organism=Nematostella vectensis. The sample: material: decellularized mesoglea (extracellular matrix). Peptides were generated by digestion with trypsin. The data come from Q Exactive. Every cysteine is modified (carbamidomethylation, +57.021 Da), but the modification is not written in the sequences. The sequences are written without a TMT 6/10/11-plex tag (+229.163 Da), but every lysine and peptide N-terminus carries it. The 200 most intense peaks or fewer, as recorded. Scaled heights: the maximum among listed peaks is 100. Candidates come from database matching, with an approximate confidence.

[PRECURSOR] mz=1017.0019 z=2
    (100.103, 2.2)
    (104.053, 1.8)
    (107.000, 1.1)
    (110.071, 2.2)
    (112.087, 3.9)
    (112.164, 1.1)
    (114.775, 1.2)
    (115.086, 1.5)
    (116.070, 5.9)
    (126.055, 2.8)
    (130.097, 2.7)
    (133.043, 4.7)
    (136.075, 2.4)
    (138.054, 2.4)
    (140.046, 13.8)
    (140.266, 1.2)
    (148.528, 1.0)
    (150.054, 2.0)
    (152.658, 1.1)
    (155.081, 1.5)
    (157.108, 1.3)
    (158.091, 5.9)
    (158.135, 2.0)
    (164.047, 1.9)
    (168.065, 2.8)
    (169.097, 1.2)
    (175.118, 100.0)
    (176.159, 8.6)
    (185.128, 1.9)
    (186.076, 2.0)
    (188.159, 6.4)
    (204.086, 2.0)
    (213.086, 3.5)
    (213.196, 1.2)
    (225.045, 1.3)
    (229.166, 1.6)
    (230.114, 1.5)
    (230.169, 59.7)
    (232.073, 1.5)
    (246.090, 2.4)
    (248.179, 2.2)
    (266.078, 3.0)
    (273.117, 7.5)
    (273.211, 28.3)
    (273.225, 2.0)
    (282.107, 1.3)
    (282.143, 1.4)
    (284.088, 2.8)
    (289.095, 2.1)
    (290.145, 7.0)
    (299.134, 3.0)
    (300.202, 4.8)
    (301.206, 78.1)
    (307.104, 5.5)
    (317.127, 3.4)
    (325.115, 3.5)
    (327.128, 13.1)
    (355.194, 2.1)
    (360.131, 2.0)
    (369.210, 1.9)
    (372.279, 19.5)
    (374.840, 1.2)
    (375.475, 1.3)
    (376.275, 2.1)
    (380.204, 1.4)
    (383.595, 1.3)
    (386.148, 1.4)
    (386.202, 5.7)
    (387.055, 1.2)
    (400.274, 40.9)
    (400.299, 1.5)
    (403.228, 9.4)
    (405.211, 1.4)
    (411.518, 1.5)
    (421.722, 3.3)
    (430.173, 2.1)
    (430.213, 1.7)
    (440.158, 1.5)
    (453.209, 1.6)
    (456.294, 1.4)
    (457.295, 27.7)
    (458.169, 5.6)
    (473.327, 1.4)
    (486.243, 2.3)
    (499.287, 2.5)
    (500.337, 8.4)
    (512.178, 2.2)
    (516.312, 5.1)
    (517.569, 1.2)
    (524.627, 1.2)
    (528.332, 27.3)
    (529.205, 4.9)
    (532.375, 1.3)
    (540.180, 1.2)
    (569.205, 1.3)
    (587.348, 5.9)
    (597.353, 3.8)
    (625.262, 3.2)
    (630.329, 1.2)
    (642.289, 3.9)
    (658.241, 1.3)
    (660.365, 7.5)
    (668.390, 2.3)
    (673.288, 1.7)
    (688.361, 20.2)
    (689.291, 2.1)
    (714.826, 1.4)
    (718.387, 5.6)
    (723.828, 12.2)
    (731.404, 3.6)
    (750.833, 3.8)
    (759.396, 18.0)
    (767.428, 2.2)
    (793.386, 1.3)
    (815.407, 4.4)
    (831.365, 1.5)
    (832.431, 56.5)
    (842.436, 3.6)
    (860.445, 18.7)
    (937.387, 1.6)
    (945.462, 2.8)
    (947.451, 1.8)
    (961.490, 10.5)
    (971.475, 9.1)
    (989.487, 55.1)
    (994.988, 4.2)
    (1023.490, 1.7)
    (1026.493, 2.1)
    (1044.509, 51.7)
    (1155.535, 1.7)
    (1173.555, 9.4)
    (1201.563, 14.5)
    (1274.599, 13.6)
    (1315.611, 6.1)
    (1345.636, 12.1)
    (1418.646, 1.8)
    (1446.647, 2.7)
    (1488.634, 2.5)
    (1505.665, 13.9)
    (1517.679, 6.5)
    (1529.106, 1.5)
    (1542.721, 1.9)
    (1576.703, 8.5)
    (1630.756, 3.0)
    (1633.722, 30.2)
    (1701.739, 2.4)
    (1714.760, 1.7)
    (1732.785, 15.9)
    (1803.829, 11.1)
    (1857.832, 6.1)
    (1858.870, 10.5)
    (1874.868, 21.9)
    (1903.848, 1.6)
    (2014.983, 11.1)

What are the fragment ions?
104.053 immonium M
112.087 immonium R-NH3
133.043 immonium C(cam)
157.108 y1-H2O
158.091 y1-NH3
175.118 y1
185.128 internal AI
213.086 internal PD
230.169 whole tag
232.073 internal AC
246.090 internal NM
273.117 y2-NH3
273.211 a1
289.095 internal GAC
290.145 y2
301.206 b1
317.127 internal NMA
327.128 internal PDN
360.131 internal GACA
372.279 a2
386.202 y3-NH3
400.274 b2
403.228 y3
430.213 internal NMAI
457.295 b3
458.169 internal PDNM
499.287 y4-NH3
500.337 a4
516.312 y4
528.332 b4
529.205 internal PDNMA
587.348 y5
642.289 internal PDNMAI
660.365 a5
688.361 b5
718.387 y6
731.404 a6
759.396 b6
815.407 y7-NH3
832.431 y7
842.436 b7-H2O
860.445 b7
947.451 y8
961.490 a8
971.475 b8-H2O
989.487 b8
1026.493 y9-H2O
1044.509 y9
1155.535 y10-H2O
1173.555 y10
1201.563 b10
1274.599 y11
1315.611 b11
1345.636 y12
1418.646 a12
1446.647 b12
1488.634 y13-NH3
1505.665 y13
1517.679 b13
1576.703 y14
1630.756 b14
1633.722 y15
1732.785 y16
1858.870 b16

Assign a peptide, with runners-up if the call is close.
AVGACATEPDNMAIIDR
Chance of being right: 0.99

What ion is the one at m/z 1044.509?
The m/z 1044.509 peak is y9, meaning the last 9 residues (PDNMAIIDR), charge 1+.